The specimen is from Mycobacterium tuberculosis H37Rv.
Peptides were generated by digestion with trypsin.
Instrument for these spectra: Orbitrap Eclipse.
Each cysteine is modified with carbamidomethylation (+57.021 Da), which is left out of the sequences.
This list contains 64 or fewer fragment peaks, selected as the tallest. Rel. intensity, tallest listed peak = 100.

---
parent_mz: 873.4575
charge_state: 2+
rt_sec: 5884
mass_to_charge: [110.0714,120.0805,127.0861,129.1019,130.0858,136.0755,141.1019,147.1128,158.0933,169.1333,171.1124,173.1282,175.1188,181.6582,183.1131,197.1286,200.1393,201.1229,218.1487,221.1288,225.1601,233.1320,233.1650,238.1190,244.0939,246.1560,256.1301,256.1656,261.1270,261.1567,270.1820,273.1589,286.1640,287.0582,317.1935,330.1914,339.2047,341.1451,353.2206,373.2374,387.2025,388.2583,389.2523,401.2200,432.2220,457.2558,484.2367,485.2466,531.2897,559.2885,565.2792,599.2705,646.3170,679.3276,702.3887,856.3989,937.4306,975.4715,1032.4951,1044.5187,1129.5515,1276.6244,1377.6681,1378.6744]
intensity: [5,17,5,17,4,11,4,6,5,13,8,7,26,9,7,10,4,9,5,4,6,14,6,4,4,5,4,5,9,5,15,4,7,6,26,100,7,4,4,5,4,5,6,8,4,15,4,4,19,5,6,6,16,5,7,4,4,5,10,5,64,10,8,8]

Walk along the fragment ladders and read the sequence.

The neutral mass calculated from the precursor m/z 873.4575 and charge 2+ is 1744.900 Da.

y series | from C-terminus | start H2O + H+ (19.018):
y1 175.1188: +156.1010 = R
y2 246.1560: +71.0372 = A
y3 317.1935: +71.0375 = A
y4 432.2220: +115.0285 = D
y5 531.2897: +99.0677 = V
y6 646.3170: +115.0273 = D
y 975.4715: +329.1545 = a stretch that the mass alone does not identify
y 1032.4951: +57.0236 = G
y 1129.5515: +97.0564 = P
y 1276.6244: +147.0729 = F
y 1377.6681: +101.0437 = T
Delta mass, final y ion to intact peptide (MH+): 368.24 = a stretch that the mass alone does not identify

b series | from N-terminus | start H+ (1.007):
b2 171.1124: +170.1051 = tentatively A + V, or G + L/I, order unknown
b3 270.1820: +99.0696 = V

The complement of y 1377.6681 lies 99.06 from b 270.1820: V

Result: [gap 170.1051]VVTFPG[gap 329.1545]DVDAAR, incomplete where a mass is shown.

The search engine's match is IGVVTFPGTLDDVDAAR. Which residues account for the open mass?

The gap of 170.1051 is IG, calculated 170.106.
The gap of 329.1545 is TLD, calculated 329.159.
Total: 1744.900 Da calculated, 1744.900 Da from the precursor.

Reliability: 0.99
Peaks accounted for: 120.0805 immonium F; 158.0933 y1-17; 171.1124 b2; 175.1188 y1; 238.1190 int(PGT-18); 246.1560 y2; 256.1301 int(PGT); 256.1656 int(GVV); 270.1820 b3; 317.1935 y3; 432.2220 y4; 531.2897 y5; 565.2792 y11^2; 599.2705 int(PGTLDD); 646.3170 y6; 975.4715 y9; 1032.4951 y10; 1129.5515 y11; 1276.6244 y12; 1377.6681 y13; 1378.6744 y13+i